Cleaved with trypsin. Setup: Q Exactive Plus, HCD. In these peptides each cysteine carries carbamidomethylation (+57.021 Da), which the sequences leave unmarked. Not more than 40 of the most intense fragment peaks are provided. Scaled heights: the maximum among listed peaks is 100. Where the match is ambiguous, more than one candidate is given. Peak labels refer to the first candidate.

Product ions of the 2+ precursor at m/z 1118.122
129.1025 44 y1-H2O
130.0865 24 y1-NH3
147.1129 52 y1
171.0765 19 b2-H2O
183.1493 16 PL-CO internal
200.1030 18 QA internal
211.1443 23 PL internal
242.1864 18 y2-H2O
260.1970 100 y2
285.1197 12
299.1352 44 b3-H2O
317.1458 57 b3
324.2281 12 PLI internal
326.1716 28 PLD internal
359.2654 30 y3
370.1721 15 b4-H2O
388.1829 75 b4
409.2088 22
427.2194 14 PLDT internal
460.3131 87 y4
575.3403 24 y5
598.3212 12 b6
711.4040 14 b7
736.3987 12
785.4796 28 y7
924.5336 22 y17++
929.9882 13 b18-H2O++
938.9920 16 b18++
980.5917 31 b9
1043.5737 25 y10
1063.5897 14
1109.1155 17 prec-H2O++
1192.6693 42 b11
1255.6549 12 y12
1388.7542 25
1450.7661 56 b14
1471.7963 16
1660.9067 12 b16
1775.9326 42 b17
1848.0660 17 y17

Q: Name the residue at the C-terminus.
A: Lysine, written K.

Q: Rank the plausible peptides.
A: {"STQAPLIIRPDSGNPLDTVLK": "99%"}

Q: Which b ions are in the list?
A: b3, b4, b6, b7, b9, b11, b14, b16, b17 and b18.

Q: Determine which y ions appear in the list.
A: y1, y2, y3, y4, y5, y7, y10, y12 and y17.